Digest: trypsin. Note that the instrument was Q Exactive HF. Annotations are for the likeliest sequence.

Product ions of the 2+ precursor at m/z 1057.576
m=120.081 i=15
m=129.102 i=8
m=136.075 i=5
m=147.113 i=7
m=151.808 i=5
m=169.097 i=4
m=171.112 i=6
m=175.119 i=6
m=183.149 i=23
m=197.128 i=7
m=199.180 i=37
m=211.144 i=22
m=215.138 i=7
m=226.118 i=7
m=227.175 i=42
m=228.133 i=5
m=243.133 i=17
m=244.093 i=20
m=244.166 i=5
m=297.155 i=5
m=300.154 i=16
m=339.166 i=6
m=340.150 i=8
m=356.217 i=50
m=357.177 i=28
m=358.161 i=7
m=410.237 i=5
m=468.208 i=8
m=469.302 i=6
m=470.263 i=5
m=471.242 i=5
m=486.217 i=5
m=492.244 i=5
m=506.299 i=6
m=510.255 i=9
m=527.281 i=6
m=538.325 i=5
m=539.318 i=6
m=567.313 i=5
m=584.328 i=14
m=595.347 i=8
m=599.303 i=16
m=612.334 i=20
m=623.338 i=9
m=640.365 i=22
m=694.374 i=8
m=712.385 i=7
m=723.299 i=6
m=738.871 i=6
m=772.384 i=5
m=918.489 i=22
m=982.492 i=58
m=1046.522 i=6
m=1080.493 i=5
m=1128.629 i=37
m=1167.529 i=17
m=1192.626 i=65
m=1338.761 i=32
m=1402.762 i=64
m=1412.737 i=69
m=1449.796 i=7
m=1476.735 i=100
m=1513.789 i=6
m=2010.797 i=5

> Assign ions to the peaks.
y_1-H2O 129.10, Imm-Y 136.08, y_1 147.11, a_2 199.18, b_2 227.18, internal-ELD-H2O 340.15, b_3 356.22, internal-LDQ 357.18, internal-ELD 358.16, b_4 469.30, internal-IELD 471.24, internal-ELDQ 486.22, y_4 506.30, b_5 584.33, b_6-H2O 694.37, b_6 712.39, internal-PSYEM(ox)V 723.30, y_8-CH4SO 918.49, y_8 982.49, y_10-CH4SO 1128.63, y_10 1192.63, y_12-CH4SO 1338.76, y_12 1402.76, y_13-NH3 1513.79

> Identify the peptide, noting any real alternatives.
LIELDQPLPLPSYEM(ox)VLK
Confidence: 99%
Likely co-fragmented peptide: GIELNIPLVSAAM(ox)DTVTEAR [z=2] - b_2 171.11, y_1 175.12, b_3 300.15, b_5 527.28, b_6 640.37, y_10 1080.49, y_11 1167.53, y_14 1476.74